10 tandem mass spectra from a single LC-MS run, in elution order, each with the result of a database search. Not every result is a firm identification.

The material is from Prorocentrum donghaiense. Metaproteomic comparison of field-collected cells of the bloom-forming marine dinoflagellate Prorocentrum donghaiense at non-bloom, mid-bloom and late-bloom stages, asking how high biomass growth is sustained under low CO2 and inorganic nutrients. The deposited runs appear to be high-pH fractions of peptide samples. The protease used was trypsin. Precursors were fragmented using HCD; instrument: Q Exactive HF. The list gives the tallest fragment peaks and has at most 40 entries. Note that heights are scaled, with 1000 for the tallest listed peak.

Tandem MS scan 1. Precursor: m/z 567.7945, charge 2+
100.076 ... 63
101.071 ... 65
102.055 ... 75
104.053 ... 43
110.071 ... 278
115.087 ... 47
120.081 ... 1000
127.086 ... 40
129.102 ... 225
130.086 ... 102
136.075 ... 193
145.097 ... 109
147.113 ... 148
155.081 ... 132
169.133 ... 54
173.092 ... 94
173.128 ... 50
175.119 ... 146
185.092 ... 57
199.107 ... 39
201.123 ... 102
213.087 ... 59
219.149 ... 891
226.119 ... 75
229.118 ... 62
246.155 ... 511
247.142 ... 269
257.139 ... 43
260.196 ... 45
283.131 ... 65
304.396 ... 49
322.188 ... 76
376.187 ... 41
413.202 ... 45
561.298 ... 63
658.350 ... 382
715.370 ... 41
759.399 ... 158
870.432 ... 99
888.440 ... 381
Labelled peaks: y_1 175.119, y_2 246.155, y_5 561.298, y_6 658.350, y_7 759.399, y_8 888.440, b_2 247.142, b_3 376.187, y_8-18 870.432, a_2 219.149, int(TV-28) 173.128, int(TP) 199.107, int(TV) 201.123, int(VE) 229.118, int(PTVD) 413.202, immonium E 102.055, immonium F 120.081
Peptide call: FVETPTVDAR 90%
Mass error: +2.4 ppm; Protein: HEAT repeat-containing protein 1 (PCOR1329_LOCUS39104, A0ABN9THF1)

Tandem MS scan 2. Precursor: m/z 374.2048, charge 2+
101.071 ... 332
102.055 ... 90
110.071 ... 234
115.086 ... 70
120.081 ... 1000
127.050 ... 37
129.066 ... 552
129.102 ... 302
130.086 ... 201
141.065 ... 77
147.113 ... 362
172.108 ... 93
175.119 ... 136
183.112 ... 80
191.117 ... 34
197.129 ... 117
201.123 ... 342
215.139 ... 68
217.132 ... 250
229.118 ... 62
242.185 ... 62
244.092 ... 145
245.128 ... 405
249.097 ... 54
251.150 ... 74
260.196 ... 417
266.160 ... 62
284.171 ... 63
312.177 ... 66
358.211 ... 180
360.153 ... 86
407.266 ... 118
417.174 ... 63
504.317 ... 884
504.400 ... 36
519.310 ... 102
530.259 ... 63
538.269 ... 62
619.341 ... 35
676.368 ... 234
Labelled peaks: y_1 147.113, y_2 260.196, y_3 407.266, y_4 504.317, y_5 619.341, y_6 676.368, b_2 129.066, b_3 244.092, y_1-18 129.102, y_1-17 130.086, y_2-18 242.185, a_2 101.071, int(PF-28) 217.132, int(PF) 245.128, int(PFL) 358.211, int(DPF) 360.153, int(GDPF) 417.174, immonium F 120.081
Peptide call: AGDPFLK 95%
Mass error: -1.7 ppm

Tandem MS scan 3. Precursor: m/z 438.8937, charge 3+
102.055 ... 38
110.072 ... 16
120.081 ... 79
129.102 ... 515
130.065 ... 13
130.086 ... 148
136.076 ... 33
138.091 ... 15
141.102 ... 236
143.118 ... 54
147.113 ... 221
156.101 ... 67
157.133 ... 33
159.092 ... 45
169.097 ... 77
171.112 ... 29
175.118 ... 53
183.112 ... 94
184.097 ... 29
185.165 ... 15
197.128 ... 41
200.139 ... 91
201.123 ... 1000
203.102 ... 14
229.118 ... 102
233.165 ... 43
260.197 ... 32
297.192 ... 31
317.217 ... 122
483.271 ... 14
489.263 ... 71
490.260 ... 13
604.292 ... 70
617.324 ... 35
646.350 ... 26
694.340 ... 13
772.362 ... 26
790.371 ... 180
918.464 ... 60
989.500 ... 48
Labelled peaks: y_1 147.113, y_2 260.197, y_3 317.217, y_5 489.263, y_6 604.292, y_7 790.371, y_8 918.464, y_9 989.500, b_2 229.118, y_1-18 129.102, y_1-17 130.086, y_7-18 772.362, a_2 201.123, int(PA-28) 141.102, int(GI-28) 143.118, int(PA) 169.097, int(GI) 171.112, int(AK) 200.139, int(PAK) 297.192, int(PAKW) 483.271, immonium W 159.092
Peptide call: DLPAKWDGDGIK 99%
Mass error: -1.7 ppm; Protein: Uncharacterized protein (PCOR1329_LOCUS39693, A0ABN9TLI3)

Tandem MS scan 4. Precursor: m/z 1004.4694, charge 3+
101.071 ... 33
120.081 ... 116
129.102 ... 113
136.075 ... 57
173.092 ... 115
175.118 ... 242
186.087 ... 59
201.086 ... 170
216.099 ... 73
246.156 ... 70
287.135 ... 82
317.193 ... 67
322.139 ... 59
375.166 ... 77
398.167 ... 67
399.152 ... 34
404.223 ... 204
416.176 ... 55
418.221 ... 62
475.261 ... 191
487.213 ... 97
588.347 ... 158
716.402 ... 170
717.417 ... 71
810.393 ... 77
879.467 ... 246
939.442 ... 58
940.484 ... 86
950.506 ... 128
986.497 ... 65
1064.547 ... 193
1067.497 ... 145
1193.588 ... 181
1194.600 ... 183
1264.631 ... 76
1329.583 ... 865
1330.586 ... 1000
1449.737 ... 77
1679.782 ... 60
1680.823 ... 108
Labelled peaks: -
Peptide call: unknown

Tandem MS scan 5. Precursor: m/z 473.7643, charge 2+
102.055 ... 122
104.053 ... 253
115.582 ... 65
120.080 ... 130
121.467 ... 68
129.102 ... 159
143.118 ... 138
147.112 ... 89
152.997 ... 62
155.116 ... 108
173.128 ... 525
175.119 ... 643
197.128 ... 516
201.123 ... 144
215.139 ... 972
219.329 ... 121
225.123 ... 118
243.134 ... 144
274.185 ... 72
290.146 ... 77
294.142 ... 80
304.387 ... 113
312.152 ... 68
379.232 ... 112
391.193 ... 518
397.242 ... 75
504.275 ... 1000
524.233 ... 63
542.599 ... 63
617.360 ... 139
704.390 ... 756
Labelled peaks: y_1 175.119, y_2 290.146, y_3 391.193, y_4 504.275, y_5 617.360, y_6 704.390, b_2 243.134, b_2-18 225.123, b_3-18 312.152, a_1 102.055, a_2 215.139, int(LS-28) 173.128, int(LS) 201.123
Peptide call: ELSILTDR 95%
Mass error: +1.0 ppm; Protein: Sjoegren syndrome nuclear autoantigen 1 (PCOR1329_LOCUS46547, A0ABN9U9U1)

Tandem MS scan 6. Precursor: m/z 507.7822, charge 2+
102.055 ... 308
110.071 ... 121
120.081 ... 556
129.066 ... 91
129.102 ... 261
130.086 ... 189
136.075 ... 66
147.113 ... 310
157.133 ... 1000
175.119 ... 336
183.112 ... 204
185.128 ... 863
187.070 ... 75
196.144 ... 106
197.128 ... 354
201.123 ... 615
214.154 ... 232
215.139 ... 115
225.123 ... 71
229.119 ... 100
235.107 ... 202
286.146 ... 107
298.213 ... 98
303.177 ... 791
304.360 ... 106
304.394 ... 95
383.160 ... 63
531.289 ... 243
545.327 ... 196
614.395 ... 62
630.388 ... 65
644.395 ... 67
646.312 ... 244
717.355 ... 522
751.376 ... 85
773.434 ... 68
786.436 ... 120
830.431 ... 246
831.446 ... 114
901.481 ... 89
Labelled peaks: y_1 175.119, y_2 303.177, y_4 531.289, y_5 646.312, y_6 717.355, y_7 830.431, y_8 901.481, b_2 185.128, b_3 298.213, y_2-17 286.146, a_2 157.133, int(AD) 187.070, int(DL-28) 201.123, int(DL) 229.119
Peptide call: LALADLDQR 98%
Mass error: -0.7 ppm; Protein: Uncharacterized protein (PCOR1329_LOCUS18256, A0ABN9R7A6)

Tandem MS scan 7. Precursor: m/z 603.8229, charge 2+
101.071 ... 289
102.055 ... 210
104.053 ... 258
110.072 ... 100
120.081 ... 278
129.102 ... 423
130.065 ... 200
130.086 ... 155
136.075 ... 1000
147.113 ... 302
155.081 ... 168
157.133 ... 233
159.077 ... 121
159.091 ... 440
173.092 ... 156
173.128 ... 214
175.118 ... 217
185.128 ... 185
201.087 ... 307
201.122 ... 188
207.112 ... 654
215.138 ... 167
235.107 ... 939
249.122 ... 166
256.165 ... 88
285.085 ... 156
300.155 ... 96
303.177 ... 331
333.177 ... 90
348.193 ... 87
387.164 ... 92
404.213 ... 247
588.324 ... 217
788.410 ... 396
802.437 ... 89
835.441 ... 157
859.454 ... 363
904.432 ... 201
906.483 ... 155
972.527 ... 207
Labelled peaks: y_1 147.113, y_3 333.177, y_4 404.213, y_6 588.324, y_8 788.410, y_9 859.454, y_10 972.527, b_2 235.107, b_3 348.193, y_1-18 129.102, y_1-17 130.086, a_2 207.112, int(AL-28) 157.133, int(AE-28) 173.092, int(AL) 185.128, int(AE) 201.087, int(ALA) 256.165, immonium E 102.055, immonium Y 136.075
Peptide call: YALAAEALAGEK 98%
Mass error: +1.7 ppm; Protein: Uncharacterized protein (PCOR1329_LOCUS34725, A0ABN9T1P5)

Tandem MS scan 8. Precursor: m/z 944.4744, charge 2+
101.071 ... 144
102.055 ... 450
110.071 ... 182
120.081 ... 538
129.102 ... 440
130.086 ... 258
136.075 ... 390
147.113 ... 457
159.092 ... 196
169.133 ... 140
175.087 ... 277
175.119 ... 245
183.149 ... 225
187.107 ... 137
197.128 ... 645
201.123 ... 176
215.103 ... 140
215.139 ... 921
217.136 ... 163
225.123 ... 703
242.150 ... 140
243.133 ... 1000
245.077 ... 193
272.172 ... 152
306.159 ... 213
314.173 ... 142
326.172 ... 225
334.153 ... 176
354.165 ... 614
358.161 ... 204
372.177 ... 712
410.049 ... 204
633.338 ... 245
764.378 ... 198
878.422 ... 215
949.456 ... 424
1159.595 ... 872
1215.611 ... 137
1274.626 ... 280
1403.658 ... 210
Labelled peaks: -
Peptide call: none found

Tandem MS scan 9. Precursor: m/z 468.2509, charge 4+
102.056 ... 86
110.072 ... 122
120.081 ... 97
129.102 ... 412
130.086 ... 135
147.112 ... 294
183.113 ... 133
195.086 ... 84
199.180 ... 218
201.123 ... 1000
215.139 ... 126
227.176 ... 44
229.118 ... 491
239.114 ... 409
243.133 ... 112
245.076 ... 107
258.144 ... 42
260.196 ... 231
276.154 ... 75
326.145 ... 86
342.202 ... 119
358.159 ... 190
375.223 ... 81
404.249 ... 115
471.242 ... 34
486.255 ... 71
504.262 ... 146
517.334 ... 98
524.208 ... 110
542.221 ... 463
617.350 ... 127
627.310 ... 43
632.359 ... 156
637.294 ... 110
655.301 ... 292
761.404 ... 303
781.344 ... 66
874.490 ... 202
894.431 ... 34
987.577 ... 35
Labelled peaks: y_1 147.112, y_2 276.154, y_3 404.249, y_4 517.334, y_5 632.359, y_6 761.404, y_7 874.490, y_8 987.577, b_2 239.114, b_3 326.145, b_5 542.221, b_6 655.301, y_1-18 129.102, y_1-17 130.086, y_2-18 258.144, b_5-18 524.208, b_6-18 637.294, a_6 627.310, int(IL-28) 199.180, int(DI-28) 201.123, int(LE-28) 215.139, int(IL) 227.176, int(DI) 229.118, int(LE) 243.133, int(ED) 245.076, int(DIL) 342.202, int(LED) 358.159, int(DLLE) 471.242, int(EDLK) 486.255, immonium E 102.056, immonium H 110.072
Peptide call: THSTDILDLLEDLKEK 50%; THSTDILDLLEDIKEK 50%

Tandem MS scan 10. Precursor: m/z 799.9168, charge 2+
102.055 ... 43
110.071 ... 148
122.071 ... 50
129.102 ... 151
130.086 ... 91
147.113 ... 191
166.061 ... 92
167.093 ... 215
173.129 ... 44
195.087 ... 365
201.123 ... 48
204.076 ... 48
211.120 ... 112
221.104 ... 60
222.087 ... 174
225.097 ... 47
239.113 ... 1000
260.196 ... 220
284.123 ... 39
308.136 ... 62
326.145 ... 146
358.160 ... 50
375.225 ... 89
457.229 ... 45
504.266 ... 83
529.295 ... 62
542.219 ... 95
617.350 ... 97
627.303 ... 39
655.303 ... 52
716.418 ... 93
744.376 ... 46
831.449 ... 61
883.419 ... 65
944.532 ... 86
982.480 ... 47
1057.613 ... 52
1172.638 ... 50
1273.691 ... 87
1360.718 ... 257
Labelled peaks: y_1 147.113, y_2 260.196, y_3 375.225, y_4 504.266, y_5 617.350, y_11 1273.691, y_12 1360.718, b_2 239.113, b_3 326.145, b_9 982.480, y_1-18 129.102, y_1-17 130.086, b_2-18 221.104, b_3-18 308.136, a_2 211.120, int(HS) 225.097, int(LED) 358.160, int(DILD) 457.229, immonium E 102.055, immonium H 110.071
Peptide call: THSSDILDLLEDLK 99%
Mass error: -0.5 ppm; Protein: EF-hand domain-containing protein (PCOR1329_LOCUS14376, A0ABN9QUT7)